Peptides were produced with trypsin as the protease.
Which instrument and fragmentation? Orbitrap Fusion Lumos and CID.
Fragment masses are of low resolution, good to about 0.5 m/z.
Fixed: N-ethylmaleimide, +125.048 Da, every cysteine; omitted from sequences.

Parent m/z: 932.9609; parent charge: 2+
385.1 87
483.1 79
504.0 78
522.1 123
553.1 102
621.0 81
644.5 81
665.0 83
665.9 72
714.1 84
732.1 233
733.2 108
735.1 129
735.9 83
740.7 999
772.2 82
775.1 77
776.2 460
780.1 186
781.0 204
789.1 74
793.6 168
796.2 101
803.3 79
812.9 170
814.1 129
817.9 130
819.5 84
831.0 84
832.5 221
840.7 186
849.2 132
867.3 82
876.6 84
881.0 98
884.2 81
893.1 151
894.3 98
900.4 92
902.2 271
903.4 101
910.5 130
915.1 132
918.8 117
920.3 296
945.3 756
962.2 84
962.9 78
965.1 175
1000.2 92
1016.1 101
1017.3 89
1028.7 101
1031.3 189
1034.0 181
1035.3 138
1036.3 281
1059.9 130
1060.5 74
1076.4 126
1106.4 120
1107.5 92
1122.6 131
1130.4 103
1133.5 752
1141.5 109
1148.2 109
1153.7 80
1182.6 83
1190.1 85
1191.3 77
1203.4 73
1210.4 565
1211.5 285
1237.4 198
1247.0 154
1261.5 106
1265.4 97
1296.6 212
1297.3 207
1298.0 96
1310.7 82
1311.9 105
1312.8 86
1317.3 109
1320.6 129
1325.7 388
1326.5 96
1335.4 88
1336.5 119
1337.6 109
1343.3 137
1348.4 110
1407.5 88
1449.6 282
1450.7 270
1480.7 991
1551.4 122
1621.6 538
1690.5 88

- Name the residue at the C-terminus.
  K, that is, lysine.

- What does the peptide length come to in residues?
  Peptide length = 17 residues.

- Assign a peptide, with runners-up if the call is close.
  LAEAPSYGMPINVYDPK, 0.99

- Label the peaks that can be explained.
  y13^2	740.7
y13	1480.7
y8	945.3
y10	1133.5
b15	1621.6
y14^2	776.2
b13-H2O	1325.7
b9	920.3
b9-H2O	902.2
y11	1296.6
y6	735.1
y9	1076.4
y4	522.1
b11	1130.4
b9-H2O iso1	903.4
b4	385.1
y16^2	876.6
b7-H2O	714.1
y4-H2O	504.0
b8	789.1